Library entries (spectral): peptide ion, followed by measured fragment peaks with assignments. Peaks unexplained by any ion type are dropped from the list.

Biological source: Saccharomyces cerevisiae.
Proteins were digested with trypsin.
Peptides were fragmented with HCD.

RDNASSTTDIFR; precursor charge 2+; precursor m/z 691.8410
112.088 88 immonium R-NH3
120.081 167 immonium F
158.093 49 y1-NH3
175.120 419 y1
272.136 71 b2
305.164 113 y2-NH3
435.273 404 y3
683.321 999 parent-NH3(2+)
839.433 61 y7
926.471 61 y8
931.376 116 b9-NH3
948.407 618 b9
1061.489 112 b10
1180.569 119 a11
1208.575 104 b11
1209.563 68 y11-NH3
1226.568 83 y11
Certainty: 0.99

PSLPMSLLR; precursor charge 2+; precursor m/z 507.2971
104.053 31 immonium M
157.098 130 a2
158.094 35 y1-NH3
167.083 353 b2-H2O
175.120 130 y1
185.093 334 b2
280.168 140 b3-H2O
298.179 60 b3
316.132 59 int. PMS
358.710 68 y6(2+)
488.323 84 y4
619.363 46 y5
716.415 999 y6
829.507 152 y7
916.532 250 y8
Certainty: 0.99